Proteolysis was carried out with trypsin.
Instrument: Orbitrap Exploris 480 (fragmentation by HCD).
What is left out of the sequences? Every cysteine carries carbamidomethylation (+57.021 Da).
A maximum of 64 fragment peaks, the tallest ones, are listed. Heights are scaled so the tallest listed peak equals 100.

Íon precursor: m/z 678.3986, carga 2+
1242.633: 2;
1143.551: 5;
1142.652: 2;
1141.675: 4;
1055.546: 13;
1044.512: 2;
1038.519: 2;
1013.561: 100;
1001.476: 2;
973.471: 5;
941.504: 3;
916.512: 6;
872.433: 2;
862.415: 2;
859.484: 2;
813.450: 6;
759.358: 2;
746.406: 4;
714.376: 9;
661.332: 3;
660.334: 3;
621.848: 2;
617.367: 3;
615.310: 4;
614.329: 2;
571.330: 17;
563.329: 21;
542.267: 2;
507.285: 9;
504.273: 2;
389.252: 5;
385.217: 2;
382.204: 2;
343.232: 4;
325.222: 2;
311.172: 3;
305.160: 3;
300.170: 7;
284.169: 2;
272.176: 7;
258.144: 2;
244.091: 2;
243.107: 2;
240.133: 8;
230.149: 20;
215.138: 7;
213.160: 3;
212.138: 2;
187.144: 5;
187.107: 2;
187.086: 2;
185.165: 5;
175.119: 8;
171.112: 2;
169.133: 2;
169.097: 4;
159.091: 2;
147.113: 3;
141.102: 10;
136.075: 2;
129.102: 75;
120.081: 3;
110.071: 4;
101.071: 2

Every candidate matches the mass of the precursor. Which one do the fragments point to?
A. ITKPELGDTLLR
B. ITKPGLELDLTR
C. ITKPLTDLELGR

Option B. In terms of matched b and y ions, the counts are 10 for A, 14 for B and 9 for C.

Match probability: 99%
Identified fragments: 1013.561 y9; 571.330 y10^2; 507.285 y9^2; 175.119 y1; 215.138 b2; 916.512 y8; 187.144 a2; 389.252 y3; 746.406 y6; 1141.675 y10; 343.232 b3; 617.367 y5; 621.848 y11^2; 859.484 y7; 504.273 y4; 325.222 b3-H2O